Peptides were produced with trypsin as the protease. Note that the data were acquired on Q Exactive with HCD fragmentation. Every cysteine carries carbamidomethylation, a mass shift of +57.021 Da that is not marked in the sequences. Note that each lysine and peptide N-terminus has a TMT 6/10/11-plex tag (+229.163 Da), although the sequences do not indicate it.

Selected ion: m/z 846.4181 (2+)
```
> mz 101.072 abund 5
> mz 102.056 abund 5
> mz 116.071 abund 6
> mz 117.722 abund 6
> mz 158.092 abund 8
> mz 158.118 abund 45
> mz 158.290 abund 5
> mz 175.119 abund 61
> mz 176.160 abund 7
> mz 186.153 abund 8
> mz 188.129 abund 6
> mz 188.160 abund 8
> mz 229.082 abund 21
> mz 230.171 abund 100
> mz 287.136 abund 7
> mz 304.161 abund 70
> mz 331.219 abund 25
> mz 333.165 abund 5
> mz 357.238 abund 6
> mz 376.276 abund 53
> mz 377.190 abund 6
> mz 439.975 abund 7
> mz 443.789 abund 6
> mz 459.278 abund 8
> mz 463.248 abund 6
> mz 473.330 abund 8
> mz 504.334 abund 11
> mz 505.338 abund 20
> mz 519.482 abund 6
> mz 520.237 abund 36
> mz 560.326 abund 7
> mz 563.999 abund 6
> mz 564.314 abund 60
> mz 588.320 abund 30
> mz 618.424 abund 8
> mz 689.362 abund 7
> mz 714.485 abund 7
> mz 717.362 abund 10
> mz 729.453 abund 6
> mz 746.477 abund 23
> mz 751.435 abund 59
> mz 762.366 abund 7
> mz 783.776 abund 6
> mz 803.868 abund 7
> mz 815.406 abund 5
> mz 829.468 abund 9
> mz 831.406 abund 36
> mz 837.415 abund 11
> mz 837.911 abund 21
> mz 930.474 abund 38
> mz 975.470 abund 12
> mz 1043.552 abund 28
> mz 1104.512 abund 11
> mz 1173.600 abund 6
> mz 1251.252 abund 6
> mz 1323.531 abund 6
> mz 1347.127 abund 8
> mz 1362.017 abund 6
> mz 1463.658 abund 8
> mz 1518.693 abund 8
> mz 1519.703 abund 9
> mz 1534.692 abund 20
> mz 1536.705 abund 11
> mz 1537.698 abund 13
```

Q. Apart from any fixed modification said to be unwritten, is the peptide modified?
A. No modification to report.

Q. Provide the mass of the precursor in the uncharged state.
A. From (m/z − 1.00728) × 2 we get 1690.822 Da.

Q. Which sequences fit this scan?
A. TQEEGGVLESEER
Assignment confidence: almost certain
Not ruled out: none found

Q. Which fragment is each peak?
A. 175.12 y(1), 304.16 y(2), 520.24 y(4), 762.37 y(6), 975.47 y(9), 1104.51 y(10), 331.22 b(1), 459.28 b(2), 588.32 b(3), 717.36 b(4), 831.41 b(6), 930.47 b(7), 1043.55 b(8), 158.09 y(1)-NH3, 287.14 y(2)-NH3, 560.33 a(3), 689.36 a(4), 837.42 p-H2O(2+), 837.91 p-NH3(2+), 101.07 imm Q, 102.06 imm E, 230.17 cleaved tag

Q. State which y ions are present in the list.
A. y1, y2, y4, y6, y9 and y10.